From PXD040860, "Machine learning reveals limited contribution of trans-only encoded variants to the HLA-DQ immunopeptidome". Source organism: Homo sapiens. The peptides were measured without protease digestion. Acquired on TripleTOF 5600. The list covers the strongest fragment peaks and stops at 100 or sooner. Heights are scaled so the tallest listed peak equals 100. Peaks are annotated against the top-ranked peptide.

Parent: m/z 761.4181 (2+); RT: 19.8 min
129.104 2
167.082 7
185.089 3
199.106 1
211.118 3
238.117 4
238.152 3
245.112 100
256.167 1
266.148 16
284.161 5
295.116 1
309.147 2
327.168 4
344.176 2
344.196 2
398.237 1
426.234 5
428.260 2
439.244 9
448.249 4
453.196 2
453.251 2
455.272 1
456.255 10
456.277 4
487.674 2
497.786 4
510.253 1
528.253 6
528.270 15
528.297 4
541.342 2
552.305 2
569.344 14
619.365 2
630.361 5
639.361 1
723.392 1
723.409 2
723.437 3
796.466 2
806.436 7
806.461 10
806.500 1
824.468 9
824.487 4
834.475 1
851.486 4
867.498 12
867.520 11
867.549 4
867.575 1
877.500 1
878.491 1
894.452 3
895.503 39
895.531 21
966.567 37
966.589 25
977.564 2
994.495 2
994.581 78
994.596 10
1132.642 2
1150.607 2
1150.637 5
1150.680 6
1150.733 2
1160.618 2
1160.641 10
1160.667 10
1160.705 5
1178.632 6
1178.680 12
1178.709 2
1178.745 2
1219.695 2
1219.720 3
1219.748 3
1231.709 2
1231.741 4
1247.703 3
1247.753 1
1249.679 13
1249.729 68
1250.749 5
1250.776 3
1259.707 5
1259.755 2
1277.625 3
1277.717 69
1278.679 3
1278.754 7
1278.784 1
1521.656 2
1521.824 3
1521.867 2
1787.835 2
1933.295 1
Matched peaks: y2 245.11, y3 344.18, y5 528.27, b4 456.26, b5 569.34, b7 723.41, b8 824.47, b9 895.50, b9 2+ 448.25, b10 994.58, b10 2+ 497.79, b12 1178.63, b13 1277.72, b13 2+ 639.36, y5-H2O 510.25, b2-NH3 211.12, b5-NH3 552.31, b8-H2O 806.46, b9-H2O 877.50, b9-H2O 2+ 439.24, b12-H2O 1160.64, b13-H2O 1259.71, b13-H2O 2+ 630.36, a4 428.26, a5 541.34, a8 796.47, a9 867.50, a10 966.57, a13 1249.73, p 1521.82, int VPS-H2O 266.15, int VPS 284.16, int PGTA 327.17, int PGTAV 426.23
Proposed sequence: ARVELPGTAVPSVPE
ID confidence: very strong
Modifications: none | Theoretical neutral mass: 1520.8199 Da | Matched intensity: 68% | Source protein: Solute carrier family 12 member 2 (SLC12A2, P55011) | Protein positions: 30-44 | Protein's organism: Homo sapiens | Observed mass: 1520.822 Da